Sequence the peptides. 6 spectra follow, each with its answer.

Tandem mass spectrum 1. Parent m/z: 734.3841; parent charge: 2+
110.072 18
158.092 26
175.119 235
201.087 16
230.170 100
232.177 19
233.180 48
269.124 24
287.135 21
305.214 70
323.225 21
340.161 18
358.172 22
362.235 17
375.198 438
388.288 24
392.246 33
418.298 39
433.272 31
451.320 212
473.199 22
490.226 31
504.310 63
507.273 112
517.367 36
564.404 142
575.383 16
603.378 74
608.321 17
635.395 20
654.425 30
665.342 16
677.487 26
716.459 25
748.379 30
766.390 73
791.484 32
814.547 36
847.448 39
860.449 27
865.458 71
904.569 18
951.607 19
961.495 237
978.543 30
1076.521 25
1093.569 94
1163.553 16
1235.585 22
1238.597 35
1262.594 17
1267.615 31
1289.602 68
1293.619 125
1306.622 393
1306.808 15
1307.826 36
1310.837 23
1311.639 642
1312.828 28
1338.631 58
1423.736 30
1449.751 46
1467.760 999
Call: [+304.2071]-SDTGTVLDAER
Estimated probability: 0.99
Calculated mass: 1466.7537 Da
Mass error: -0.1 ppm
Matched intensity: 50%
Bonds covered: 9 of 10
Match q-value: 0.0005
Identified fragments:
prec: 1467.760
y3: 375.198
y9: 961.495
y1: 175.119
b2: 507.273
b8: 1093.569
b5: 766.390
b6: 865.458
whole tag: 305.214
b6-H2O: 847.448
b1: 392.246
y4: 490.226
b7: 978.543
b5-H2O: 748.379
y8: 860.449
y1-NH3: 158.092
y10: 1076.521
y4-NH3: 473.199
y3-NH3: 358.172
y2-NH3: 287.135
b3: 608.321
b4: 665.342

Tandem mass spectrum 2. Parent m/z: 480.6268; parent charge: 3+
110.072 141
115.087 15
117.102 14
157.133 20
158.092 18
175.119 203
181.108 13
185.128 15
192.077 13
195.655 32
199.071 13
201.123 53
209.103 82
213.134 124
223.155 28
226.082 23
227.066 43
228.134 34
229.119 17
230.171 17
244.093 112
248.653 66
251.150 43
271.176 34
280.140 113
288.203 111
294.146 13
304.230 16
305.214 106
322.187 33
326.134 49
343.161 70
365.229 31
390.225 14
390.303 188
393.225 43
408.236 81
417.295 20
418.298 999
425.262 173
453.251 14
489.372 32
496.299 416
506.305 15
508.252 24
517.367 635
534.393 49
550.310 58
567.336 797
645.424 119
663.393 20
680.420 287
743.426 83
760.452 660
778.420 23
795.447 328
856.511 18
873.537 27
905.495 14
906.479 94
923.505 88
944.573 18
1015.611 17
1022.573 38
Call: [+304.2071]-IVQDLAAHIR
Estimated probability: 0.99
Calculated mass: 1438.8581 Da
Mass error: +0.3 ppm
Matched intensity: 94%
Bonds covered: 9 of 9
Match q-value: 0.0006
Identified fragments:
b1: 418.298
y5: 567.336
b4: 760.452
b2: 517.367
y4: 496.299
y7: 795.447
y6: 680.420
y1: 175.119
a1: 390.303
y3: 425.262
imm. H: 110.072
y3^2: 213.134
b3: 645.424
internal AAH: 280.140
internal QD: 244.093
y2: 288.203
whole tag: 305.214
y8-NH3: 906.479
y8: 923.505
b4-NH3: 743.426
internal AH: 209.103
y3-NH3: 408.236
internal VQD: 343.161
y4^2: 248.653
y5-NH3: 550.310
internal DL-CO: 201.123
internal HI: 251.150
internal LAAH: 393.225
y9: 1022.573
internal VQ: 228.134
y2-NH3: 271.176
internal AHI: 322.187
a2: 489.372
internal HI-CO: 223.155
b5: 873.537
y7-NH3: 778.420
y6-NH3: 663.393
internal LA-CO: 157.133
b5-NH3: 856.511
y1-NH3: 158.092
b6: 944.573
b7: 1015.611
internal DL: 229.119
internal LA: 185.128
y8-H2O^2: 453.251
y8-H2O: 905.495
internal AH-CO: 181.108

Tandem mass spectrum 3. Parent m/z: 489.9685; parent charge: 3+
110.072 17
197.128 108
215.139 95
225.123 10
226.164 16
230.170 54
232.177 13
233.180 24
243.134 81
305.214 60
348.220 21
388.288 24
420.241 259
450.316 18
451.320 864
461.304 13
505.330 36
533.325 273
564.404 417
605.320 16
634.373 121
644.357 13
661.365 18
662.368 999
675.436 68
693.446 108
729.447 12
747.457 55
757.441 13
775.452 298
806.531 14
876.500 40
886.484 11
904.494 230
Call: [+304.2071]-DLELEIK[+304.2071]
Estimated probability: 0.99
Calculated mass: 1466.8841 Da
Mass error: -0.3 ppm
Matched intensity: 92%
Bonds covered: 6 of 6
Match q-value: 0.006
Identified fragments:
b3: 662.368
y1: 451.320
y2: 564.404
b4: 775.452
b2: 533.325
b1: 420.241
b5: 904.494
a3: 634.373
y3: 693.446
internal LE-CO: 215.139
internal LE: 243.134
y3-H2O: 675.436
whole tag: 305.214
a4: 747.457
a5: 876.500
a2: 505.330
y1^2: 226.164
y4: 806.531
b3-H2O: 644.357
b4-H2O: 757.441
b5-H2O: 886.484
internal LE-H2O: 225.123

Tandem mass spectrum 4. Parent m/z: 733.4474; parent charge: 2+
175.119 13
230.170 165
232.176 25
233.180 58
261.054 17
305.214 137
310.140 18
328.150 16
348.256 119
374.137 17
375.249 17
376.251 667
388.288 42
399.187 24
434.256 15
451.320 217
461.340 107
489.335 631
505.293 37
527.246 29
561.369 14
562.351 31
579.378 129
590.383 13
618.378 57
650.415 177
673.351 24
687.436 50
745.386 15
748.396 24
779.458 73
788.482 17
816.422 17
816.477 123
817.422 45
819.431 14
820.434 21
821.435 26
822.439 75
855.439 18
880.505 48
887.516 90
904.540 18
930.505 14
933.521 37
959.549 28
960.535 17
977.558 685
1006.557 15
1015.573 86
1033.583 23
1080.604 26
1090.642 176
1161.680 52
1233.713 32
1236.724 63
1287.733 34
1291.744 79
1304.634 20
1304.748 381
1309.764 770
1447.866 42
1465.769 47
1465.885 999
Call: [+304.2071]-ALPTEAQK[+304.2071]
Estimated probability: 0.99
Calculated mass: 1464.8797 Da
Mass error: +0.4 ppm
Matched intensity: 66%
Bonds covered: 7 of 7
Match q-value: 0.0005
Identified fragments:
prec: 1465.885
y6: 977.558
b1: 376.251
b2: 489.335
y1: 451.320
y3: 650.415
y7: 1090.642
whole tag: 305.214
y2: 579.378
b5: 816.477
a1: 348.256
a2: 461.340
b6: 887.516
b7: 1015.573
y4: 779.458
b4: 687.436
y5: 880.505
y2-NH3: 562.351
internal PTEAQ: 527.246
y6-H2O: 959.549
internal PTEA: 399.187
internal PTE-H2O: 310.140
y6-NH3: 960.535
a5: 788.482
internal PTE: 328.150
y2-H2O: 561.369

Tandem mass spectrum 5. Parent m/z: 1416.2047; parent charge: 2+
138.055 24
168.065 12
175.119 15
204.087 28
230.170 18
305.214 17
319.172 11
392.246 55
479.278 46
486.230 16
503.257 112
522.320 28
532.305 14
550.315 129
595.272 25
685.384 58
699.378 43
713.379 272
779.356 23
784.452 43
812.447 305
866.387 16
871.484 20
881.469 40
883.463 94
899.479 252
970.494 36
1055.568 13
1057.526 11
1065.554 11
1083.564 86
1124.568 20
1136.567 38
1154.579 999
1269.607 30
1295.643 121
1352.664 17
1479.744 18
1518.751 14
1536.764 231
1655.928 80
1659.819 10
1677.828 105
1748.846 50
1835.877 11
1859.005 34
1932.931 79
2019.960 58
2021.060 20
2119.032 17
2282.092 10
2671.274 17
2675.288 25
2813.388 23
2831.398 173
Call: [+304.2071]-SSAYVSPSPDGPLDPSSPSPVPSGSR
Estimated probability: 0.99
Calculated mass: 2830.3946 Da
Mass error: +0.1 ppm
Matched intensity: 92%
Bonds covered: 19 of 25
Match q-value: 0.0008
Identified fragments:
y12: 1154.579
b5: 812.447
b4: 713.379
b6: 899.479
y16: 1536.764
prec: 2831.398
b3: 550.315
b10: 1295.643
y5: 503.257
b14: 1677.828
y9: 883.463
b8: 1083.564
y20: 1932.931
y21: 2019.960
a4: 685.384
b1: 392.246
y18: 1748.846
b2: 479.278
a5: 784.452
y7: 699.378
b6-H2O: 881.469
y12-H2O: 1136.567
y10: 970.494
y13: 1269.607
a3: 522.320
internal PDGPLD: 595.272
a6: 871.484
y15: 1479.744
whole tag: 305.214
b11: 1352.664
y22: 2119.032
y5-NH3: 486.230
y1: 175.119
y16-H2O: 1518.751
b3-H2O: 532.305
a8: 1055.568
y19: 1835.877
y3: 319.172
y11: 1057.526
b8-H2O: 1065.554
b14-H2O: 1659.819
y23: 2282.092

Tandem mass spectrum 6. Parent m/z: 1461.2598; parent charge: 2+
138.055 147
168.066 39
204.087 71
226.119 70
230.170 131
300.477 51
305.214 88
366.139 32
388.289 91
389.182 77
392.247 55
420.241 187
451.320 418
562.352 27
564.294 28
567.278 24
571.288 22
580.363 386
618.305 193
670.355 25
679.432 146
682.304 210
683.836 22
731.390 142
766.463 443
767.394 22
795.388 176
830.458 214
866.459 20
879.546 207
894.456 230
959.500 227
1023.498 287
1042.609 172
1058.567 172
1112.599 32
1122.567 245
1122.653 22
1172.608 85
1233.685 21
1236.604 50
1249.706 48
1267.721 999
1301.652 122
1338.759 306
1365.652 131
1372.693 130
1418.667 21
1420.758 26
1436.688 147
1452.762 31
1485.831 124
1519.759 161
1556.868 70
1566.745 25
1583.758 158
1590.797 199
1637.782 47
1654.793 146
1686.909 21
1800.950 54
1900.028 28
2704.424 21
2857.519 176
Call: [+304.2071]-DM[+15.9949]DLVEVNEAFAPQYLSVEK[+304.2071]
Estimated probability: 0.99
Calculated mass: 2920.5025 Da
Mass error: +0.9 ppm
Matched intensity: 87%
Bonds covered: 18 of 19
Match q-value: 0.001
Identified fragments:
y8: 1267.721
y4: 766.463
y1: 451.320
y2: 580.363
y9: 1338.759
b6: 1023.498
b7: 1122.567
b5: 894.456
b6-CH4SO: 959.500
b5-CH4SO: 830.458
b3: 682.304
y5: 879.546
b12-CH4SO: 1590.797
b3-CH4SO: 618.305
b1: 420.241
b4: 795.388
b7-CH4SO: 1058.567
y6: 1042.609
b11-CH4SO: 1519.759
b11: 1583.758
b10: 1436.688
y3: 679.432
b12: 1654.793
b4-CH4SO: 731.390
b9: 1365.652
b10-CH4SO: 1372.693
y10: 1485.831
b9-CH4SO: 1301.652
whole tag: 305.214
b8-CH4SO: 1172.608
internal PQY: 389.182
internal PQ: 226.119
y11: 1556.868
a1: 392.247
b8: 1236.604
y8-H2O: 1249.706
b12-NH3: 1637.782
y2-H2O: 562.352
b11-NH3: 1566.745
b2: 567.278
a4: 767.394
b10-H2O: 1418.667
a5: 866.459

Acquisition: Origin (species): Python bivittatus. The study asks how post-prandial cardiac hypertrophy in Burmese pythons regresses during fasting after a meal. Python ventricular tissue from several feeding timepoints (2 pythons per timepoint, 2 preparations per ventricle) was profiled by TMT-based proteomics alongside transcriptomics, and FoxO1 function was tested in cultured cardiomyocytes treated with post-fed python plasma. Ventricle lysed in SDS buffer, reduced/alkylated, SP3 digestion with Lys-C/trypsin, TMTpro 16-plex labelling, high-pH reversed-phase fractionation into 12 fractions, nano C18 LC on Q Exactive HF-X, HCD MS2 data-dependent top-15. The protease used was trypsin. For these measurements the instrument was Q Exactive HF-X. Note that fragments of known charge are reported as if singly charged.